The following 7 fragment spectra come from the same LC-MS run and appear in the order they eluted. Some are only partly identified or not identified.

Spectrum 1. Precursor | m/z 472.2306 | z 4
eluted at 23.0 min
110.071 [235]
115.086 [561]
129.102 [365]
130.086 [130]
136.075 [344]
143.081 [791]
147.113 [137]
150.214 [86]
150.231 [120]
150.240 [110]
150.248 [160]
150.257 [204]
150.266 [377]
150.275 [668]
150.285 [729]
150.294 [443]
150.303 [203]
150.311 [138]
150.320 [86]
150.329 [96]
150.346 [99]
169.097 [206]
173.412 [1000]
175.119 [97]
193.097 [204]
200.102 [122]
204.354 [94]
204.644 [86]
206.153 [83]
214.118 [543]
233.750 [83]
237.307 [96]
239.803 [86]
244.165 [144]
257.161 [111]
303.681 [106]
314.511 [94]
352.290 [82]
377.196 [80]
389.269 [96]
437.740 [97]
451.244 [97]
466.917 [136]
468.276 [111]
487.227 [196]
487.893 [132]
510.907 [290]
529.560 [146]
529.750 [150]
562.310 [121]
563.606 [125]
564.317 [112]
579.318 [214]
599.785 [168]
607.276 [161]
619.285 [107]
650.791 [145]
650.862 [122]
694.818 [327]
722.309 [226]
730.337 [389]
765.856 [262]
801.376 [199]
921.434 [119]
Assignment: AAAAAAAAQMHAKN[+0.9840]GGGSSSR - very strong, 98%
Backbone bonds with an ion: 11 of 20 | Protein's organism: Homo sapiens
Explained peaks:
m/z 175.12: y1
m/z 607.28: y7
m/z 722.31: y8
m/z 921.43: y10
m/z 529.75: y11++
m/z 694.82: y14++
m/z 730.34: y15++
m/z 487.23: y15+++
m/z 765.86: y16++
m/z 510.91: y16+++
m/z 801.38: y17++
m/z 143.08: b2
m/z 214.12: b3
m/z 650.79: y13-NH3++
m/z 115.09: a2
m/z 110.07: Imm-H

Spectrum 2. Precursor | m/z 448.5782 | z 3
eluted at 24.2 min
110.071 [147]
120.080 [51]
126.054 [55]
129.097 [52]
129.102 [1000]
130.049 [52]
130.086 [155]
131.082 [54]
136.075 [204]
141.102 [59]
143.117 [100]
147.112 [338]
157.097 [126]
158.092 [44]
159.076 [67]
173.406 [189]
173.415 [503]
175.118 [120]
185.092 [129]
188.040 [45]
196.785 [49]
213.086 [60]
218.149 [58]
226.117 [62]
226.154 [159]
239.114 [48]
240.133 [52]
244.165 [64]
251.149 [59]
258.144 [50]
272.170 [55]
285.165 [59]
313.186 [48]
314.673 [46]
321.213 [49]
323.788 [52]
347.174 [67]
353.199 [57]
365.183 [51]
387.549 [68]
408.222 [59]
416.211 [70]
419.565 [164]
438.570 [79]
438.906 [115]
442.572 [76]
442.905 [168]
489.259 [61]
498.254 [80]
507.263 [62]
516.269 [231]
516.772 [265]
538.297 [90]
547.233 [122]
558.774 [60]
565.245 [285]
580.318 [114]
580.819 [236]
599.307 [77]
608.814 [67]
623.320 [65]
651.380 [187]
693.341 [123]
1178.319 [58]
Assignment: SPKPAGLKESSDK - very strong, 99%
Backbone bonds with an ion: 7 of 12 | Protein's organism: Homo sapiens
Explained peaks:
m/z 147.11: y1
m/z 565.25: y5
m/z 693.34: y6
m/z 347.17: y6++
m/z 516.27: y10++
m/z 580.32: y11++
m/z 419.57: y12+++
m/z 185.09: b2
m/z 313.19: b3
m/z 157.10: b3++
m/z 538.30: b6
m/z 651.38: b7
m/z 599.31: b12++
m/z 129.10: y1-H2O
m/z 130.09: y1-NH3
m/z 547.23: y5-H2O
m/z 507.26: y10-H2O++
m/z 442.57: p-H2O+++
m/z 442.91: p-NH3+++
m/z 226.12: PAG internal
m/z 516.77: y10++ isotope

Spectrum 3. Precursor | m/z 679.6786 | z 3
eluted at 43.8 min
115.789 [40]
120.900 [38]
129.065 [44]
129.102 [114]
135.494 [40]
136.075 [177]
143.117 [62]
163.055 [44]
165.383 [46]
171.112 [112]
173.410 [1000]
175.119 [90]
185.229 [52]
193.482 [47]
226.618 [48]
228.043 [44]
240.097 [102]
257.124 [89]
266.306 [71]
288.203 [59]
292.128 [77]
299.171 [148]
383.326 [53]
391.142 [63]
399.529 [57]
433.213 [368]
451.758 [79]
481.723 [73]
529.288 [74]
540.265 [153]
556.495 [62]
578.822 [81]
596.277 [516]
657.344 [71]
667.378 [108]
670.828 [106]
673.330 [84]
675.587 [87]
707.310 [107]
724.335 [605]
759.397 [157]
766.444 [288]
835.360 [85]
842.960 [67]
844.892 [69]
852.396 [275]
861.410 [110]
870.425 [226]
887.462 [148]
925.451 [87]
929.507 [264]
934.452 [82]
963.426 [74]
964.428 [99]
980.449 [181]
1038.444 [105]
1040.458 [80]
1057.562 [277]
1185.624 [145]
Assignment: VAQPK[+14.0157]EVYQQQQYGSGGR - moderate, 75%; or VAQPKE[+14.0157]VYQQQQYGSGGR - very weak, 10%
Positional isomers that this scan does not fully resolve.
Protein's organism: Homo sapiens
Explained peaks (first sequence):
m/z 175.12: y1
m/z 433.21: y5
m/z 596.28: y6
m/z 724.34: y7
m/z 852.40: y8
m/z 980.45: y9
m/z 171.11: b2
m/z 299.17: b3
m/z 667.38: b6
m/z 766.44: b7
m/z 929.51: b8
m/z 1057.56: b9
m/z 529.29: b9++
m/z 1185.62: b10
m/z 657.34: b11++
m/z 707.31: y7-NH3
m/z 835.36: y8-NH3
m/z 963.43: y9-NH3
m/z 481.72: y9-H2O++
m/z 861.41: y15-NH3++
m/z 925.45: y16-NH3++
m/z 143.12: a2
m/z 257.12: QQ internal
m/z 292.13: YQ internal
m/z 759.40: PK[+14.0157]EVYQ internal
m/z 136.08: Imm-Y

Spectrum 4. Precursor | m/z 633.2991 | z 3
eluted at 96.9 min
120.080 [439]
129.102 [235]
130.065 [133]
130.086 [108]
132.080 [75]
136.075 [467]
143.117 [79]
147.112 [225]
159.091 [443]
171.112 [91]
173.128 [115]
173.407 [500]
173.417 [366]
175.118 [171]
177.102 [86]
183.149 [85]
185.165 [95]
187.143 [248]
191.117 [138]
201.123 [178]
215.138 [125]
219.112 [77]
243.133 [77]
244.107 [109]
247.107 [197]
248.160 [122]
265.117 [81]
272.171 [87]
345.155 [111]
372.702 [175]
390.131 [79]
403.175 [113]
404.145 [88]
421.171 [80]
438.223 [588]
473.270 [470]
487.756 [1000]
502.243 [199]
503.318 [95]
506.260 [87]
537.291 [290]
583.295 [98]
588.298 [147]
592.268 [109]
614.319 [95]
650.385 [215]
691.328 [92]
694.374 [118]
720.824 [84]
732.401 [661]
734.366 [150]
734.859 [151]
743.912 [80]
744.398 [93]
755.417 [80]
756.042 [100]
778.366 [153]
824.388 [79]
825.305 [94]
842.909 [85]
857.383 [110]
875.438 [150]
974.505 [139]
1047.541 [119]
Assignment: WGTLTDC[+47.9847]VVMRDPQTK - strong, 85%
Backbone bonds with an ion: 11 of 15 | Protein's organism: Homo sapiens
Explained peaks:
m/z 147.11: y1
m/z 248.16: y2
m/z 473.27: y4
m/z 588.30: y5
m/z 744.40: y6
m/z 372.70: y6++
m/z 875.44: y7
m/z 438.22: y7++
m/z 974.51: y8
m/z 487.76: y8++
m/z 537.29: y9++
m/z 720.82: y12++
m/z 244.11: b2
m/z 345.16: b3
m/z 825.31: b7
m/z 129.10: y1-H2O
m/z 130.09: y1-NH3
m/z 403.18: MRD internal
m/z 502.24: VMRD internal
m/z 159.09: Imm-W

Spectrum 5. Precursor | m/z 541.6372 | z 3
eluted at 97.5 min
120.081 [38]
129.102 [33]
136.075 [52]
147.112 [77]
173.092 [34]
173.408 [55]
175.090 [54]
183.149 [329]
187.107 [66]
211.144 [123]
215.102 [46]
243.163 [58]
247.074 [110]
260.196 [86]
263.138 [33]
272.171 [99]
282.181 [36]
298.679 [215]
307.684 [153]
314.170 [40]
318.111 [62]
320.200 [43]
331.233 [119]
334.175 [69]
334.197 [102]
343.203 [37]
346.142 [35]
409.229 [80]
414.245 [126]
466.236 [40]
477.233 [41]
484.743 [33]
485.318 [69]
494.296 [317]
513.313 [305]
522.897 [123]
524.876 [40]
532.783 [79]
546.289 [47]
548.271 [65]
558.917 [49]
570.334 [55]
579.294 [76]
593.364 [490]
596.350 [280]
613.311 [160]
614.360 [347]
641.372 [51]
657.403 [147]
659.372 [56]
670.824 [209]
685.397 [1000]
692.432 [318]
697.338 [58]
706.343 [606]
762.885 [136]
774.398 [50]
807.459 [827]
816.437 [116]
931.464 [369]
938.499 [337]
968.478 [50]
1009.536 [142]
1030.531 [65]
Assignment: RK[+27.9949]TVTAMDVVYALK - strong, 85%
Backbone bonds with an ion: 11 of 13 | Protein's organism: Homo sapiens
Explained peaks:
m/z 147.11: y1
m/z 260.20: y2
m/z 331.23: y3
m/z 494.30: y4
m/z 593.36: y5
m/z 692.43: y6
m/z 807.46: y7
m/z 938.50: y8
m/z 1009.54: y9
m/z 414.25: b3
m/z 513.31: b4
m/z 614.36: b5
m/z 307.68: b5++
m/z 685.40: b6
m/z 343.20: b6++
m/z 816.44: b7
m/z 931.46: b8
m/z 466.24: b8++
m/z 1030.53: b9
m/z 129.10: y1-H2O
m/z 596.35: b5-H2O
m/z 298.68: b5-H2O++
m/z 334.20: b6-H2O++
m/z 485.32: a4
m/z 657.40: a6
m/z 173.09: TA internal
m/z 187.11: DV-CO internal
m/z 215.10: DV internal
m/z 247.07: MD internal
m/z 263.14: VY internal
m/z 314.17: DVV internal
m/z 318.11: AMD internal
m/z 334.18: VYA internal
m/z 346.14: MDV internal
m/z 477.23: DVVY internal
m/z 136.08: Imm-Y

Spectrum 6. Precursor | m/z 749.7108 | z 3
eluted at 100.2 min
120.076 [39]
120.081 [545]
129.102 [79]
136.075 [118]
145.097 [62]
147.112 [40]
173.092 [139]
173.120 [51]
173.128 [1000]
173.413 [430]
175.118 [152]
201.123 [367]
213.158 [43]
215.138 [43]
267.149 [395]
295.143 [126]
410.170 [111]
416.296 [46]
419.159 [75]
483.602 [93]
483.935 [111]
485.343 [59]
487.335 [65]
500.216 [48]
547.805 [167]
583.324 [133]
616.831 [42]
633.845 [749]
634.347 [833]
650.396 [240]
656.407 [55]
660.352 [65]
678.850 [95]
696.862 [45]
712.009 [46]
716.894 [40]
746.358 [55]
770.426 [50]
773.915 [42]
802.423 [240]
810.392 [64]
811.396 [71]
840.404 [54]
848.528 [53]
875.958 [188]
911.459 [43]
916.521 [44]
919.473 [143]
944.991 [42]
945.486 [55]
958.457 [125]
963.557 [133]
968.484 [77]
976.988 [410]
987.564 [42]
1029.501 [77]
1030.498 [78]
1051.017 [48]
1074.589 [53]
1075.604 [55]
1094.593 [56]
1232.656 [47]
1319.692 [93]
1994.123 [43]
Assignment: FFDSFGNLSSASAIM[+15.9949]GNPK[+14.0157]VK - strong, 85%
Backbone bonds with an ion: 14 of 20
Explained peaks:
m/z 147.11: y1
m/z 485.34: y4
m/z 656.41: y6
m/z 916.52: y8
m/z 987.56: y9
m/z 1074.59: y10
m/z 1232.66: y12
m/z 616.83: y12++
m/z 1319.69: y13
m/z 660.35: y13++
m/z 716.89: y14++
m/z 773.92: y15++
m/z 802.42: y16++
m/z 875.96: y17++
m/z 919.47: y18++
m/z 976.99: y19++
m/z 295.14: b2
m/z 410.17: b3
m/z 129.10: y1-H2O
m/z 770.43: y16-CH4SO++
m/z 944.99: y19-CH4SO++
m/z 968.48: y19-NH3++
m/z 267.15: a2
m/z 120.08: Imm-F
m/z 945.49: y19-CH4SO++ isotope

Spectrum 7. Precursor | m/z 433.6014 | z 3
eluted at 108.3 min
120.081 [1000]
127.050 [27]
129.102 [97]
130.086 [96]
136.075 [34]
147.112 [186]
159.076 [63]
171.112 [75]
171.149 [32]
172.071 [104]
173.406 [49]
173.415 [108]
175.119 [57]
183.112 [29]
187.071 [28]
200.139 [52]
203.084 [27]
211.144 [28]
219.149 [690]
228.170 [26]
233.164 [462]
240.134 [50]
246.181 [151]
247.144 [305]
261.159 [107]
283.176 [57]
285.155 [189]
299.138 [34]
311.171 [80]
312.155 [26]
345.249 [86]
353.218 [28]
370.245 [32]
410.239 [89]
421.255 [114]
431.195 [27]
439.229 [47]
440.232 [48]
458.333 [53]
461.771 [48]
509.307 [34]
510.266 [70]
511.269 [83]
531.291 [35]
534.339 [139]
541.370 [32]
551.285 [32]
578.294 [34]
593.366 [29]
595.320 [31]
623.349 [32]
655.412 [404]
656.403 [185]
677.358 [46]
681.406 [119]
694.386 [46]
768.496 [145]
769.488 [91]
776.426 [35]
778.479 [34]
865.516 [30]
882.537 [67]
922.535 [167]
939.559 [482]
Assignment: VFIGNLNT[-18.0106]LVVK - strong, 90%
Backbone bonds with an ion: 10 of 11
Explained peaks:
m/z 147.11: y1
m/z 246.18: y2
m/z 345.25: y3
m/z 458.33: y4
m/z 541.37: y5
m/z 655.41: y6
m/z 768.50: y7
m/z 882.54: y8
m/z 939.56: y9
m/z 247.14: b2
m/z 531.29: b5
m/z 129.10: y1-H2O
m/z 130.09: y1-NH3
m/z 228.17: y2-H2O
m/z 865.52: y8-NH3
m/z 922.54: y9-NH3
m/z 461.77: y9-NH3++
m/z 219.15: a2
m/z 171.11: IG internal
m/z 172.07: GN internal
m/z 233.16: FI-CO internal
m/z 261.16: FI internal
m/z 285.16: IGN internal
m/z 311.17: LNT[-18.0106] internal
m/z 410.24: NT[-18.0106]LV internal
m/z 120.08: Imm-F

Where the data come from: Organism of origin: Homo sapiens. The study maps metabolic rewiring during human neocortical development, following neocortex-derived neuroepithelial stem cells as they differentiate into neurons over four months with quantitative proteomics. Findings were checked in cerebro-cortical organoids and in a microdissected human neocortical specimen. Digestion of the proteins employed trypsin. Acquired on Orbitrap Fusion with HCD.